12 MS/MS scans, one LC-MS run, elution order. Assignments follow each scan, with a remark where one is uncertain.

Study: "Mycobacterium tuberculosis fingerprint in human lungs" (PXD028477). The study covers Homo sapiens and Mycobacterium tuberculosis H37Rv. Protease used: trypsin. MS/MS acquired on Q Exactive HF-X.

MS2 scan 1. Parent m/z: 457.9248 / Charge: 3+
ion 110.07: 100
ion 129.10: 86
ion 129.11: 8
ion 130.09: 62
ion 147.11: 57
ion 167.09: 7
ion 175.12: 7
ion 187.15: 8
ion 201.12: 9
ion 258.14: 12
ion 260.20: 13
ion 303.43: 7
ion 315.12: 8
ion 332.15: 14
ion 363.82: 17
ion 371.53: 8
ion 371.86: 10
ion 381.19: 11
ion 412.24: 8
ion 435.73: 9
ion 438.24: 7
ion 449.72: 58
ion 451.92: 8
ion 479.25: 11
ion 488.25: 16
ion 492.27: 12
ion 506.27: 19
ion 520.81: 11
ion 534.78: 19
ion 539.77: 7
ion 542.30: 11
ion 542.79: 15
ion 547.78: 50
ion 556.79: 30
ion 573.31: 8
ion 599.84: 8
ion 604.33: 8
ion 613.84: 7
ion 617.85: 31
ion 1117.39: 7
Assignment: HH[+57.0215]RPGQQITLK
How sure: 0.65
Other candidates: H[+57.0215]HRPGQQITLK, 0.05; other, 0.30
The doubt is over which residue is modified.
Labelled peaks (top candidate):
ion	m/z
H immonium	110.07
y1-H2O	129.10
y1-NH3	130.09
y1	147.11
y2	260.20
b2	332.15
y10+++	412.24
b7++	449.72
p-H2O+++	451.92
b8++	506.27
y9++	520.81
b9-H2O++	547.78
b9++	556.79
b10-H2O++	604.33
y10++	617.85

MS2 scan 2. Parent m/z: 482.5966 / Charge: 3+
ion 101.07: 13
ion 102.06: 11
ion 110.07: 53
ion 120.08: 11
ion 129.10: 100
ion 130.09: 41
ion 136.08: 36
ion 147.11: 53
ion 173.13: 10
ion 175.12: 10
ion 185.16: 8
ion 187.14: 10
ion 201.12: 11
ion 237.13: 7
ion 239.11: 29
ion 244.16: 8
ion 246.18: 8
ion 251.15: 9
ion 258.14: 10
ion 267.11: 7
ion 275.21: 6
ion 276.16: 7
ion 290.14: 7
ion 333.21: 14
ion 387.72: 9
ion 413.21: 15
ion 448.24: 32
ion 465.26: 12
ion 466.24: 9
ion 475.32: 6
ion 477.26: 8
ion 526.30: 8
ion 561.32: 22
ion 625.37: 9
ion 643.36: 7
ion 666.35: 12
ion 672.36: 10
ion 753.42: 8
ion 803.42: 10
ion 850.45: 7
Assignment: YKHTLNQIDSVK
How sure: 0.99
Monoisotopic mass: 1444.7674 Da
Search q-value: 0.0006
Source protein: Alpha-2-HS-glycoprotein (AHSG, P12763)
Order not shown by the fragments: Y1-L5, N6-Q7
Labelled peaks:
ion	m/z
Q immonium	101.07
H immonium	110.07
y1-H2O	129.10
y1-NH3	130.09
Y immonium	136.08
y1	147.11
HT internal	239.11
y2	246.18
y3	333.21
y4	448.24
HTLN internal	466.24
y5	561.32
b5	643.36
y6-NH3	672.36
y7	803.42

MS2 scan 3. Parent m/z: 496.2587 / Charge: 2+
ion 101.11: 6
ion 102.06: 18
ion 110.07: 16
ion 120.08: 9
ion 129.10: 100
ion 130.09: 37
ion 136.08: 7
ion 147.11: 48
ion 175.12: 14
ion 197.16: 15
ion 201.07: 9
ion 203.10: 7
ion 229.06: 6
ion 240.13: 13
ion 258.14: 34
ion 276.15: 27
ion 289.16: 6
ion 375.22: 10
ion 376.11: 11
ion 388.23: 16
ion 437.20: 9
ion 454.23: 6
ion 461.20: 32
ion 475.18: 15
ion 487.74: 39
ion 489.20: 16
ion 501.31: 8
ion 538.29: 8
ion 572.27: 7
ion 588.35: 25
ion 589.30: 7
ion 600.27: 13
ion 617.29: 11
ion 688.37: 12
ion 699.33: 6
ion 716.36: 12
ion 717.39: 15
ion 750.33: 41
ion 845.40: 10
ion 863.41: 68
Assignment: KIN[-17.0265]DYVEK
How sure: 0.75
Other candidates: other, 0.25
Labelled peaks:
ion	m/z
a1	101.11
E immonium	102.06
y1-H2O	129.10
y1-NH3	130.09
Y immonium	136.08
y1	147.11
y2-H2O	258.14
y2	276.15
y3	375.22
N[-17.0265]DY internal	376.11
b4-NH3	437.20
b4	454.23
N[-17.0265]DYV internal	475.18
p-NH3++	487.74
IN[-17.0265]DY internal	489.20
y4	538.29
a5	589.30
b5-NH3	600.27
b5	617.29
a6	688.37
b6	716.36
y6	750.33
b7	845.40
y7	863.41

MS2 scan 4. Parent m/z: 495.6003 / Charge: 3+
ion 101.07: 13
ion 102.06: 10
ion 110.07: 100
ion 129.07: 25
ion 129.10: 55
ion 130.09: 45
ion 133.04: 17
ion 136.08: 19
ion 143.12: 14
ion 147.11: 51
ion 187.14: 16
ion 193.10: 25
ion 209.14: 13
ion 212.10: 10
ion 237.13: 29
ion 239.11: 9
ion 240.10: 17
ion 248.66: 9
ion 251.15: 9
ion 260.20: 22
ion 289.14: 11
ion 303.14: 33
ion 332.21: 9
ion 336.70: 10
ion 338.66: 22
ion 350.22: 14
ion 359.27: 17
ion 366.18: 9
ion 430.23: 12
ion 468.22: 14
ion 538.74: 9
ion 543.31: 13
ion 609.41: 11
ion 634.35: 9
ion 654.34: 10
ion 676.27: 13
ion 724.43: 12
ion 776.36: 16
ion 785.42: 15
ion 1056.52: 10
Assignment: GYKHTLNQID[-18.0106]SVK
How sure: 0.25
Other candidates: GYKHTLNQIDS[-18.0106]VK, 0.10; other, 0.65
The doubt is over which residue is modified.
Labelled peaks (top candidate):
ion	m/z
Q immonium	101.07
H immonium	110.07
y1-H2O	129.10
y1-NH3	130.09
Y immonium	136.08
y1	147.11
a2	193.10
y4	430.23
y5	543.31
y6-NH3	654.34
y7	785.42

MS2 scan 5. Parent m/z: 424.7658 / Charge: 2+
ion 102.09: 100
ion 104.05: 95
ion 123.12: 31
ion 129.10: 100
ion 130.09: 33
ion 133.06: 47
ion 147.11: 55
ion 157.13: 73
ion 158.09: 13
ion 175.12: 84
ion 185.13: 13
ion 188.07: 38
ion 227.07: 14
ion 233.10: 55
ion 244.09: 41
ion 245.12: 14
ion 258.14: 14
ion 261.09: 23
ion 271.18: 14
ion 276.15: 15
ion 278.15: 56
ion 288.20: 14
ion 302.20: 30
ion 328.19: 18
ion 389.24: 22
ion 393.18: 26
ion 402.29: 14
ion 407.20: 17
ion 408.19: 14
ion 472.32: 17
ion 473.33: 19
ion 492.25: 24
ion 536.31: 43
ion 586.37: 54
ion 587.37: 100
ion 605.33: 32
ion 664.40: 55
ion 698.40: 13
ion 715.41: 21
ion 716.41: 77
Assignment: LAKFLEK
How sure: 0.99
Monoisotopic mass: 847.5167 Da
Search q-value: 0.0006
Order not shown by the fragments: L1-A2
Labelled peaks:
ion	m/z
y1-H2O	129.10
y1-NH3	130.09
y1	147.11
a2	157.13
b2	185.13
y2-H2O	258.14
y2	276.15
y3	389.24
y4	536.31
y5	664.40

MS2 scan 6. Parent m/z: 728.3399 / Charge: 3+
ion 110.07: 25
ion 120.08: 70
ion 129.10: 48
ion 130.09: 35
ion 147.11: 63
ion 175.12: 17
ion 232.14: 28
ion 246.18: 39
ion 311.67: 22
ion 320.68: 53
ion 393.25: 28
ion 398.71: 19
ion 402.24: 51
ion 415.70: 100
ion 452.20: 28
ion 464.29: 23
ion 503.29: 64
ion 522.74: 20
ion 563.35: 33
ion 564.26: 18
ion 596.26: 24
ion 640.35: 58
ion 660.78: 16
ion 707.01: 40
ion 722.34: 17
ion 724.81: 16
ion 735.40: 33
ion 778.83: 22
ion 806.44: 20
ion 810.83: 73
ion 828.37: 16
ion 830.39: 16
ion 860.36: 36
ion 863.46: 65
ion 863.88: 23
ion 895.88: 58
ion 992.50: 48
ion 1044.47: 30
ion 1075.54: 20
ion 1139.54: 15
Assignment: KSKDATTETDSLGSSLHC[+57.0215]DK at M+3
How sure: 0.60
Other candidates: QGWTTVGDMEGC[+57.0215]GHYRVVK at M+3, 0.05; other, 0.35
Different peptides fit this precursor.
Labelled peaks (top candidate):
ion	m/z
H immonium	110.07
y1-H2O	129.10
y1-NH3	130.09
y1	147.11
y8++	452.20
y13++	724.81
y7-H2O	828.37

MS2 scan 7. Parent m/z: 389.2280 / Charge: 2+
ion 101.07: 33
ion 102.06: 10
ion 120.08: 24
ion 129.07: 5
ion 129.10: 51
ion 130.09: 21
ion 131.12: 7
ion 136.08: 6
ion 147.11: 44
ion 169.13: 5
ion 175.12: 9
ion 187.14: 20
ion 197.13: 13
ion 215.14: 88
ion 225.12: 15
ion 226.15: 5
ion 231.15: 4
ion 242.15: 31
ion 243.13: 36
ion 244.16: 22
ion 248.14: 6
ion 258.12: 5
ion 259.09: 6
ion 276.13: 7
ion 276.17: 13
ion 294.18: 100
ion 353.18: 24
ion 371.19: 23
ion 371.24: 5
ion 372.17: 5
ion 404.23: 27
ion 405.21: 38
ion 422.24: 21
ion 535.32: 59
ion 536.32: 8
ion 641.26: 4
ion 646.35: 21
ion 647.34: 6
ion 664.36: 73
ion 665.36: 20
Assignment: ELAGFIK
How sure: 0.65
Other candidates: ELAGIFK, 0.15; other, 0.20
Two adjacent residues could be the other way round.
Labelled peaks (top candidate):
ion	m/z
a1	102.06
F immonium	120.08
y1-H2O	129.10
y1-NH3	130.09
y1	147.11
a2	215.14
b2-H2O	225.12
LAG internal	242.15
b2	243.13
AGF internal	276.13
b4-H2O	353.18
b4	371.19
y5	535.32

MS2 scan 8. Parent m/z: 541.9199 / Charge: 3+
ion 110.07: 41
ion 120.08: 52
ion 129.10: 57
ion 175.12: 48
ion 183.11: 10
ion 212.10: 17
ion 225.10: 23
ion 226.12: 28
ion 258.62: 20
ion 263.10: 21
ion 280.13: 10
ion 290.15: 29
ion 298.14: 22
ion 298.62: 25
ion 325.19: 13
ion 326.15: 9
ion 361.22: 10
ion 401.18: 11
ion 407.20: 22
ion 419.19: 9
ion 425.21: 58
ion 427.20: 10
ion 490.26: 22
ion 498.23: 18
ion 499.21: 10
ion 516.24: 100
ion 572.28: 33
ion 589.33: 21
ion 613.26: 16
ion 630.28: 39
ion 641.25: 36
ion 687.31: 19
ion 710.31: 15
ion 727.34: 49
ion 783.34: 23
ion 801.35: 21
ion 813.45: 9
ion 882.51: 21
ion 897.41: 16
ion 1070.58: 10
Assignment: unassigned

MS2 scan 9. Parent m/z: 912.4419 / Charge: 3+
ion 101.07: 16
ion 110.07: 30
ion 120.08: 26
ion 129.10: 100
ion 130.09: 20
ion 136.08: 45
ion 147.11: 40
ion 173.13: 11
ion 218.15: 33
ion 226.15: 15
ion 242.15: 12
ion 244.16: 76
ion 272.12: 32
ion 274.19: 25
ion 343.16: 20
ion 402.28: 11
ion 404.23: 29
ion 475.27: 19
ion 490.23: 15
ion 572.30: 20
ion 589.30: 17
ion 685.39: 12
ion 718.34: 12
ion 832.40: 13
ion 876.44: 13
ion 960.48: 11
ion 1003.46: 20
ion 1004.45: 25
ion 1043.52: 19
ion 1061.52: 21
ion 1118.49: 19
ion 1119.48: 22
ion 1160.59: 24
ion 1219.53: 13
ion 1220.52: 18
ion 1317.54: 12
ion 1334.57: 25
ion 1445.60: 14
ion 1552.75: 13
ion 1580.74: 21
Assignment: GDVAFVKDQTVIQN[+0.9840]TDGNNNEAWAK
How sure: 0.55
Other candidates: GDVAFVKDQTVIQNTDGN[+0.9840]NNEAWAK, 0.20; GDVAFVKDQTVIQNTDGNNNEAWAK at M+1, 0.10; other, 0.15
Source protein: Serotransferrin (TF, Q29443)
Labelled peaks (top candidate):
ion	m/z
Q immonium	101.07
F immonium	120.08
y1-H2O	129.10
y1-NH3	130.09
y1	147.11
y2	218.15
IQ internal	242.15
b3	272.12
b4	343.16
y3	404.23
y4	475.27
b5	490.23
b6	589.30
y6	718.34
y7	832.40
b9	960.48
y9	1003.46
b10-H2O	1043.52
b10	1061.52
y10	1118.49
b11	1160.59
y11	1219.53
y12-NH3	1317.54
y12	1334.57
y13-NH3	1445.60

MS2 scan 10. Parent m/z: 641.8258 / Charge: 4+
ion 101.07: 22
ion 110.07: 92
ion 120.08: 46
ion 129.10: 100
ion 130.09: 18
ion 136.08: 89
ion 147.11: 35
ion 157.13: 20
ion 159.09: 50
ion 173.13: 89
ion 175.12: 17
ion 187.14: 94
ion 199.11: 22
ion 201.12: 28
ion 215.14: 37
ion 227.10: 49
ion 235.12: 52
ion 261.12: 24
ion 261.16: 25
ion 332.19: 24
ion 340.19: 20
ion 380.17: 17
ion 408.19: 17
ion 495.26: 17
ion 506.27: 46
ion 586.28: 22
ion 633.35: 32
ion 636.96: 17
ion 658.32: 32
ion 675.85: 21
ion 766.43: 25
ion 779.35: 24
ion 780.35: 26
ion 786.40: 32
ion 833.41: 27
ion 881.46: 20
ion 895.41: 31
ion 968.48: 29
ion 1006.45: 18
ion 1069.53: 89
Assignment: TVGGKEDVIWELLNHAQEH[+57.0215]FGK
How sure: 0.15
Other candidates: TVGGKEDVIWELLNH[+57.0215]AQEHFGK, 0.15; other, 0.70
The doubt is over which residue is modified.
Labelled peaks (top candidate):
ion	m/z
Q immonium	101.07
H immonium	110.07
F immonium	120.08
y1-H2O	129.10
y1-NH3	130.09
y1	147.11
W immonium	159.09
a2	173.13
b2	201.12
y11++	675.85
b8	786.40
y13++	833.41

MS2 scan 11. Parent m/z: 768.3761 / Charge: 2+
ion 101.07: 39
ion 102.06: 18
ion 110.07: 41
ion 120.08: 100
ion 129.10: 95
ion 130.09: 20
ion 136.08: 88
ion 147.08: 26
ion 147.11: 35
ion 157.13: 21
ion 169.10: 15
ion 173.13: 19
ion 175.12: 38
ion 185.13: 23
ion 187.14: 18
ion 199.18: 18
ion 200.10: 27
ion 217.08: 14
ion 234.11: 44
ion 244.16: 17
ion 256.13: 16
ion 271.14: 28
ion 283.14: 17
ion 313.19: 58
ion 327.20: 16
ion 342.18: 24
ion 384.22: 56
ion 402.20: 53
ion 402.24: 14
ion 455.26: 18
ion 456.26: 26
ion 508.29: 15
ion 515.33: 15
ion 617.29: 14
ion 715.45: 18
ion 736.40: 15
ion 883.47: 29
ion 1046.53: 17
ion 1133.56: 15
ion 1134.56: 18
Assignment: VGLNFSPGQSFPASQ
How sure: 0.75
Other candidates: other, 0.25
Labelled peaks:
ion	m/z
Q immonium	101.07
F immonium	120.08
a2	129.10
y1	147.08
y2-NH3	217.08
y2	234.11
PAS internal	256.13
PGQ internal	283.14
b4	384.22
y4	402.20
b11	1134.56

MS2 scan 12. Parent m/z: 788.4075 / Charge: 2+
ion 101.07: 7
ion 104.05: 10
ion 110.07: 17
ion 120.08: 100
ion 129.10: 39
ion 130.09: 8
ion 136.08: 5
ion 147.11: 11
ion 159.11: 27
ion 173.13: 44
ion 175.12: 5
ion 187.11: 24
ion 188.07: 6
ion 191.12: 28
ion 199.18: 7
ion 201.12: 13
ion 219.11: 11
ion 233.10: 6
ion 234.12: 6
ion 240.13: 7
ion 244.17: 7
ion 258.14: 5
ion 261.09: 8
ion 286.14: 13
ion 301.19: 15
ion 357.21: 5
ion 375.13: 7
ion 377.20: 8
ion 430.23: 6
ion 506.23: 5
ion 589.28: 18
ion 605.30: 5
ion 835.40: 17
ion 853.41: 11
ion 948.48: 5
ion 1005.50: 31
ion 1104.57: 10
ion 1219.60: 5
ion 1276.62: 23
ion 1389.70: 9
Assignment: SVLGDVGITEVFSD[-18.0106]R
How sure: 0.55
Other candidates: SVLGDVGITEVFS[-18.0106]DR, 0.35
The doubt is over which residue is modified.
Source protein: Alpha-1-antiproteinase (SERPINA1, P34955)
Labelled peaks (top candidate):
ion	m/z
F immonium	120.08
a2	159.11
y1	175.12
b2	187.11
LGD internal	286.14
b4	357.21
y4	506.23
y5	605.30
y7	835.40
y8	948.48
y9	1005.50
y10	1104.57
y11	1219.60
y12	1276.62
y13	1389.70